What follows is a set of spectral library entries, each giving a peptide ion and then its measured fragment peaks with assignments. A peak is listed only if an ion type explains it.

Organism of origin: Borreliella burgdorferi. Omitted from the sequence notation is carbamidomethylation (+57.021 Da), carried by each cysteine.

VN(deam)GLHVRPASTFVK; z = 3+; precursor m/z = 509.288
[
120.0806 / 314 = immonium F
129.1021 / 769 = y1-H2O
130.0861 / 333 = y1-NH3
147.1126 / 462 = y1
246.1810 / 140 = y2
476.2653 / 172 = y13^3
502.7994 / 104 = y9^2
571.3286 / 211 = y10^2
640.8419 / 100 = b12^2
656.3815 / 259 = y12^2
705.3852 / 181 = y13-NH3^2
713.8955 / 999 = y13^2
749.4173 / 104 = y7
1252.6838 / 107 = a12
1280.6777 / 138 = b12
]
Confidence: 99%

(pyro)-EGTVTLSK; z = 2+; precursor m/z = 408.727
[
72.0808 / 389 = immonium V
74.0601 / 112 = immonium T
84.0445 / 80 = a1
84.0808 / 143 = immonium K-NH3
86.0965 / 63 = immonium L/I
129.1023 / 282 = y1-H2O
130.0863 / 140 = y1-NH3
141.0659 / 37 = a2
147.1129 / 296 = y1
169.0608 / 96 = b2
173.1285 / 175 = int(TV-CO)
183.1128 / 45 = int(TV-H2O)
187.1442 / 164 = int(TL-CO)
201.1235 / 96 = int(TV)
215.1392 / 103 = int(TL)
216.1344 / 182 = y2-H2O
234.1450 / 999 = y2
242.1138 / 40 = a3
252.0982 / 43 = b3-H2O
270.1088 / 79 = b3
284.1608 / 45 = int(TVT-H2O)
302.1715 / 69 = int(TVT)
329.2189 / 32 = y3-H2O
341.1826 / 135 = a4
344.2060 / 42 = y7-H2O^2
347.2295 / 286 = y3
351.1670 / 50 = b4-H2O
369.1776 / 36 = b4
430.2666 / 68 = y4-H2O
448.2773 / 843 = y4
452.2149 / 201 = b5-H2O
470.2254 / 63 = b5
529.3360 / 36 = y5-H2O
547.3463 / 129 = y5
]
Confidence: 99%